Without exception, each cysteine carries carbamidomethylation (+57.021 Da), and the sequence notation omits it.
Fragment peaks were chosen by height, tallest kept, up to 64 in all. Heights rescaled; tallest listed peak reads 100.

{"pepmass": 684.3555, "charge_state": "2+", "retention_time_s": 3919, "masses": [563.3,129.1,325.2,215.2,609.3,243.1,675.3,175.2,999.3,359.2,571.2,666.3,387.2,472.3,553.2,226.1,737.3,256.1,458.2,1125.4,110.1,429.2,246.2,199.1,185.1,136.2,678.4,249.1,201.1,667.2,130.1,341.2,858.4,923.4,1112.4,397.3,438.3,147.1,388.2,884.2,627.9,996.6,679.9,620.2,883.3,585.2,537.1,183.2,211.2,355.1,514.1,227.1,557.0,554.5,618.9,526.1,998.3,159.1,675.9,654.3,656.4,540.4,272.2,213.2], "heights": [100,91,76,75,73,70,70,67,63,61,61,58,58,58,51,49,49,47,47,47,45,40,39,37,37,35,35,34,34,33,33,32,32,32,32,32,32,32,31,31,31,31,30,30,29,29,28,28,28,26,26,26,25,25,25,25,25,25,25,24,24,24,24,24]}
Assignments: 175.2: y1; 246.2: y2; 359.2: y3; 472.3: y4; 609.3: y5; 737.3: y6; 923.4: y7; 1125.4: y9; 563.3: y9(2+); 627.9: y10(2+); 243.1: b2; 341.2: y3-H2O; 554.5: y9-H2O(2+); 618.9: y10-H2O(2+); 215.2: a2; 675.3: parent-H2O(2+); 110.1: imm. H; 159.1: imm. W
Possible sequences:
* LESDWQHLLAR: 99%
Formula: C61H94N18O18
Backbone bonds with an ion: 9 of 10
Measured neutral mass: 1366.696 Da

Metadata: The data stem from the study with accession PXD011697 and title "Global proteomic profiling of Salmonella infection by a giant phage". The analysed material came from Salmonella phage SPN3US. The sample: material: cells; medium: M9CA medium with glucose. enzyme=trypsin. Source instrument: Orbitrap Fusion Lumos. Expect fragment mass errors of up to 0.5 m/z.